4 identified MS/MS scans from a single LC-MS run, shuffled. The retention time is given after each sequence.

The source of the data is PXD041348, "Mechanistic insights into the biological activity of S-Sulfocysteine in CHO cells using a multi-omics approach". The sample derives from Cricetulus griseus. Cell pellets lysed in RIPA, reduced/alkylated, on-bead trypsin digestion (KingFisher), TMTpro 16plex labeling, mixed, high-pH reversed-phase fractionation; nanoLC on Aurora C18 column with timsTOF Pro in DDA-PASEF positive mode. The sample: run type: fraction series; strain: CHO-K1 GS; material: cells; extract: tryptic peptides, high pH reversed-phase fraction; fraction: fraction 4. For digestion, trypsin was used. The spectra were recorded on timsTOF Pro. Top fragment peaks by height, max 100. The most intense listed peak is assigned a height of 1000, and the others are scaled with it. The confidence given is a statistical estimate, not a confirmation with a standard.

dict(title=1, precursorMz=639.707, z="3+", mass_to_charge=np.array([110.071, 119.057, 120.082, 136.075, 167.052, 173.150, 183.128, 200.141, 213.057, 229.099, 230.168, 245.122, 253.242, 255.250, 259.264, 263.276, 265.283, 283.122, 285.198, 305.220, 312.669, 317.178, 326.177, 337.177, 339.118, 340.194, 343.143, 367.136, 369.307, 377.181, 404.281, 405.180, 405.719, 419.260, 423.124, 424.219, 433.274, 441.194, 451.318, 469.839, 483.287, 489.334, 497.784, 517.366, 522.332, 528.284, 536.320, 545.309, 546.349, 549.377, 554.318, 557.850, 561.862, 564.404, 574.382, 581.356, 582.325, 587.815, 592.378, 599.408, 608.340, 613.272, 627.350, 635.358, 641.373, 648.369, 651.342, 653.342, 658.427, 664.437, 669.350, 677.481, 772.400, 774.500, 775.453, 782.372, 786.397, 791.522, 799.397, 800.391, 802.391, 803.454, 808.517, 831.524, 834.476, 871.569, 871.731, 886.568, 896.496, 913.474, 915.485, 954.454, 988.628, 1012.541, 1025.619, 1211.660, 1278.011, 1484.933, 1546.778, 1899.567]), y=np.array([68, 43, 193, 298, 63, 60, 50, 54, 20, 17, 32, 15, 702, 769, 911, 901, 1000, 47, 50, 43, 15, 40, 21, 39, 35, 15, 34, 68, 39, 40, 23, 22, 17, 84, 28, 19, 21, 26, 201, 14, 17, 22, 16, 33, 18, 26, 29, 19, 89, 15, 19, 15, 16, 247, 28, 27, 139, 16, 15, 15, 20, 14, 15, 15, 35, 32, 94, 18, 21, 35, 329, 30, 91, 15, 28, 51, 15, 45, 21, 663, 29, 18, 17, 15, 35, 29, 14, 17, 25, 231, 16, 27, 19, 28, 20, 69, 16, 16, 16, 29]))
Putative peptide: (tmtpro)-NYSMIVNNLLK(tmtpro)
Match confidence: 99%
Lower-ranked matches: -
Peaks accounted for:
136.075 imm(Y)
419.260 b1
451.318 y1
554.318 a2
564.404 y2
582.325 b2
651.342 b3-H2O
669.350 b3
677.481 y3
772.400 a4
774.500 y4-NH3
782.372 b4-H2O
791.522 y4
800.391 b4
913.474 b5
1012.541 b6
Eluted at 143.2 min

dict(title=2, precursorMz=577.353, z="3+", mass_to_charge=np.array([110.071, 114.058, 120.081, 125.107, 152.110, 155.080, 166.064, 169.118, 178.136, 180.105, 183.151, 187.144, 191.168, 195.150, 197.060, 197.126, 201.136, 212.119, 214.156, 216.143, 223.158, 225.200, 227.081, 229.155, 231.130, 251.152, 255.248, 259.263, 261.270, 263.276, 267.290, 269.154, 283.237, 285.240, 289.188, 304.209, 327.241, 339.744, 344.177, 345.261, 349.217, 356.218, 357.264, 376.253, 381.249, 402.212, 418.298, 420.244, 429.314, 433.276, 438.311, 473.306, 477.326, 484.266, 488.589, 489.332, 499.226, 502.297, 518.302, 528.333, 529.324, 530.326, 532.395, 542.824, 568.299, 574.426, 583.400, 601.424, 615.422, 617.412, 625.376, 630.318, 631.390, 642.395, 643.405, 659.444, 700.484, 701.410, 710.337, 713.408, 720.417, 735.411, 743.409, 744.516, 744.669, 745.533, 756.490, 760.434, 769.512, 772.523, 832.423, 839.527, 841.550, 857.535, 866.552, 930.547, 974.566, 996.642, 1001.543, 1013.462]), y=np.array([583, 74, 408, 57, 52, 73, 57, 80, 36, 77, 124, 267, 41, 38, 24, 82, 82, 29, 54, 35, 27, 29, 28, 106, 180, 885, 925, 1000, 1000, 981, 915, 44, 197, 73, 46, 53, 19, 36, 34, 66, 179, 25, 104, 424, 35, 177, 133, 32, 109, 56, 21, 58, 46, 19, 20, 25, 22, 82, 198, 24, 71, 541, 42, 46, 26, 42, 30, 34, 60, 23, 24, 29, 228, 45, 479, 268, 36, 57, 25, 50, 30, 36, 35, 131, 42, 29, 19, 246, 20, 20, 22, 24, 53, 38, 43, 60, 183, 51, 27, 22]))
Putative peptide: (tmtpro)-APGLITLEIVPFR
Match confidence: 99%
Lower-ranked matches: -
Peaks accounted for:
120.081 imm(F)
356.218 internal LEI
376.253 b1
381.249 internal PGLI
402.212 y3-NH3
473.306 b2
518.302 y4
530.326 b3
631.390 y5
643.405 b4
743.409 y6-NH3
756.490 b5
760.434 y6
839.527 b6-H2O
857.535 b6
974.566 y8
Eluted at 165.3 min

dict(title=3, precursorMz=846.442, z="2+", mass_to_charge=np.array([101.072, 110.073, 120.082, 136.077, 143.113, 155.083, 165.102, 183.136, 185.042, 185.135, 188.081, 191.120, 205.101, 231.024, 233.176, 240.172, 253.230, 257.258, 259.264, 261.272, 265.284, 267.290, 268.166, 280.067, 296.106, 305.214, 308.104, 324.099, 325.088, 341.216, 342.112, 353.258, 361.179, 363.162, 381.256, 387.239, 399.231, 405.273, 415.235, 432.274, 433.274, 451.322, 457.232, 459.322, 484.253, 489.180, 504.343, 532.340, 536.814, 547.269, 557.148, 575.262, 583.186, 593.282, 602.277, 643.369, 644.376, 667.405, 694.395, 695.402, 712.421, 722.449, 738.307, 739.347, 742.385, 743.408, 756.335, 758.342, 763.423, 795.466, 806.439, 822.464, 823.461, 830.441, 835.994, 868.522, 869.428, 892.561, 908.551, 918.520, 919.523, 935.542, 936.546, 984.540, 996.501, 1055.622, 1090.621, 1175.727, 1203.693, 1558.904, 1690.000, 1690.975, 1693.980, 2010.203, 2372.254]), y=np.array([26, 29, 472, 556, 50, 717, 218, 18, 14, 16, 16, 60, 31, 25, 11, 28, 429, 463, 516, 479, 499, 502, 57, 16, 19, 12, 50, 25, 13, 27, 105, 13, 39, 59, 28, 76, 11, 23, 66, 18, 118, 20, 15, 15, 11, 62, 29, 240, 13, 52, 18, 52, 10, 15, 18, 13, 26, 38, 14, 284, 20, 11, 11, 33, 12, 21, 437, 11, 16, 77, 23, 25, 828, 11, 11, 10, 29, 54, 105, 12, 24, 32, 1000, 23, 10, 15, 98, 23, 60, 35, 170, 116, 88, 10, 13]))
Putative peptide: (tmtpro)-QVYQLPGLFC(cam)Y
Match confidence: 99%
Lower-ranked matches: -
Peaks accounted for:
101.072 imm(Q)
120.082 imm(F)
136.077 imm(Y)
155.083 internal PG
268.166 internal LPG
305.214 cleaved tag
308.104 internal FC(cam)
324.099 y2-H2O
342.112 y2
405.273 a1
415.235 internal PGLF
433.274 b1
489.180 y3
504.343 a2
532.340 b2
575.262 internal PGLFC(cam)
667.405 a3
695.402 b3
756.335 y6
795.466 a4
806.439 b4-NH3
823.461 b4
869.428 y7
908.551 a5
919.523 b5-NH3
936.546 b5
1090.621 b7
1203.693 b8
Eluted at 165.0 min

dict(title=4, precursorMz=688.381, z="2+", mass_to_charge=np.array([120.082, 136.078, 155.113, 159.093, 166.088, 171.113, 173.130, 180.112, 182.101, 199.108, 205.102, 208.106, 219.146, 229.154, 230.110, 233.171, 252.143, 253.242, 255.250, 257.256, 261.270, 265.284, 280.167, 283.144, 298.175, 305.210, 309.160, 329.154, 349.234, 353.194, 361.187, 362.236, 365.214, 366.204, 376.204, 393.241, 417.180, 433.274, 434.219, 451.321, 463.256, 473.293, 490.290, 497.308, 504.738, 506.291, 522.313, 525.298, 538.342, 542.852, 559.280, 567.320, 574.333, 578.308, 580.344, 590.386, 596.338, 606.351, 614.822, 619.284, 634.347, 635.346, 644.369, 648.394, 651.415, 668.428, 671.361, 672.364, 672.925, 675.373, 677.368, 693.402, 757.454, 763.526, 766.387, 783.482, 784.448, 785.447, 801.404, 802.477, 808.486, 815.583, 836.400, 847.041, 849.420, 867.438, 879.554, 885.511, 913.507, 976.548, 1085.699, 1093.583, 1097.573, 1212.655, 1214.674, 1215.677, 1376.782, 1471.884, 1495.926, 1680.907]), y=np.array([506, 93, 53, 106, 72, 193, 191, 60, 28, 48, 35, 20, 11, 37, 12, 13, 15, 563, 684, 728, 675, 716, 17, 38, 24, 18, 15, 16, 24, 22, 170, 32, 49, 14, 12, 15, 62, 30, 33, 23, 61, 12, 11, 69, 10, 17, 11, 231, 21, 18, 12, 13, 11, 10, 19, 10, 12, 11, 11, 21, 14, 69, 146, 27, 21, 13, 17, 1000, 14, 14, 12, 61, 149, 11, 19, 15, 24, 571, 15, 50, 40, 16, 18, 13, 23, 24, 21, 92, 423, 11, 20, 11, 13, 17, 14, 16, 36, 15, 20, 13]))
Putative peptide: (tmtpro)-GYFIQPTVF
Match confidence: 98%
Lower-ranked matches: -
Peaks accounted for:
120.082 imm(F)
136.078 imm(Y)
166.088 y1
280.167 internal PTV-H2O
298.175 internal PTV
362.236 b1
366.204 y3
463.256 y4
497.308 a2
525.298 b2
644.369 a3
672.364 b3
757.454 a4
785.447 b4
885.511 a5
913.507 b5
1093.583 b7-H2O
Eluted at 154.9 min